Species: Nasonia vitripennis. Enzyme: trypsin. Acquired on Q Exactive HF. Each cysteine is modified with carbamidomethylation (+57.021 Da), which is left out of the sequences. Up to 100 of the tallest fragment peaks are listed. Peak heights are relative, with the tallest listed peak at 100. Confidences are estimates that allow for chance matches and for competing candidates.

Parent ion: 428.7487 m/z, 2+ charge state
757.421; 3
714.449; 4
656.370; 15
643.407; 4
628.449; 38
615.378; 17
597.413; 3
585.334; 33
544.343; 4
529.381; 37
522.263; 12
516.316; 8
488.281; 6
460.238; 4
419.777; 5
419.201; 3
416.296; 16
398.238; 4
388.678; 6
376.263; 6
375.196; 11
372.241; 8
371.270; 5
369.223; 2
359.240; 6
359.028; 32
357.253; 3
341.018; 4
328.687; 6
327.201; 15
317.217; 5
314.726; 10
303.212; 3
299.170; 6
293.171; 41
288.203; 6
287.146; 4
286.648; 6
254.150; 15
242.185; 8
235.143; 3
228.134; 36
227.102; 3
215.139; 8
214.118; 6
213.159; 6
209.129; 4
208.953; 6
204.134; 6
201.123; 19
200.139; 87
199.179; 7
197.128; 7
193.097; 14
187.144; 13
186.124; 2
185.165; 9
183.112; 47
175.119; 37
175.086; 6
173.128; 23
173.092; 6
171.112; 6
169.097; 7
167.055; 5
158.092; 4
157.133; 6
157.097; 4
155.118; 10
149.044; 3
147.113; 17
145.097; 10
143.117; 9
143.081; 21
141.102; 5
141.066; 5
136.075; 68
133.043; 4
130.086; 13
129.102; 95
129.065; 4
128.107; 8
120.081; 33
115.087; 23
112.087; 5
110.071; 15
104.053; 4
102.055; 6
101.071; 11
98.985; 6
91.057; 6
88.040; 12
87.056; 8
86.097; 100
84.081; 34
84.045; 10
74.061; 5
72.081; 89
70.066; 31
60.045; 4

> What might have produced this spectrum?
VTAPELAR - 0.99

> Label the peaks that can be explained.
86.097 [L/I immonium], 72.081 [V immonium], 183.112 [b2-H2O], 293.171 [y5++], 175.119 [y1], 585.334 [y5], 70.066 [P immonium], 173.128 [a2], 201.123 [b2], 656.370 [y6], 254.150 [b3-H2O], 84.045 [E-H2O immonium], 102.055 [E immonium], 328.687 [y6++], 488.281 [y4], 359.240 [y3], 74.061 [T immonium], 112.087 [R-NH3 immonium], 158.092 [y1-NH3], 757.421 [y7]

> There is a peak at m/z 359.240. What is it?
m/z 359.240: y3, the last 3 residues (LAR), charge 1+.

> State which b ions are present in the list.
b2.